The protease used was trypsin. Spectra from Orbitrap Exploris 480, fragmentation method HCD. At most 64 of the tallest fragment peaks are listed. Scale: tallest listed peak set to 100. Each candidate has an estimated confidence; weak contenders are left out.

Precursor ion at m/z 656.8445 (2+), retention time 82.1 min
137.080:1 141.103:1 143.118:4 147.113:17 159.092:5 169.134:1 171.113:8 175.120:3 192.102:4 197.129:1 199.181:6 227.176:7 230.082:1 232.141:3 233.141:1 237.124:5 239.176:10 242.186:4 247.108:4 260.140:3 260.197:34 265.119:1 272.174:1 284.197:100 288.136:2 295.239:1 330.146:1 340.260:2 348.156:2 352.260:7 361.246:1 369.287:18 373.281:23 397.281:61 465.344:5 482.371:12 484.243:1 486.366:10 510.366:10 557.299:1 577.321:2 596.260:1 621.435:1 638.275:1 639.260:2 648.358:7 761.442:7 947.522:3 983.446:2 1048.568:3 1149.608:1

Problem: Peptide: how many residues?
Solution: The peptide has 11 residues.

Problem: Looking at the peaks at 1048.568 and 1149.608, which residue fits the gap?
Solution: The separation is 101.040, consistent with threonine (T) at residue mass 101.048.

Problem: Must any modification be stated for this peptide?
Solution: None.

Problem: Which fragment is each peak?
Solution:
147.113: y1
159.092: Imm-W
237.124: a2
242.186: y2-H2O
247.108: b2-H2O
260.197: y2
265.119: b2
348.156: b3-H2O
361.246: y3
577.321: y5
648.358: y6
761.442: y7
947.522: y8
1048.568: y9
1149.608: y10

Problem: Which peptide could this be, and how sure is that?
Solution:
#1 YTTWLASETIK (firm)

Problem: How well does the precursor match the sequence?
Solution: m/z (calc) = 656.8428; error = +2.6 ppm.

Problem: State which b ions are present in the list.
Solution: b2.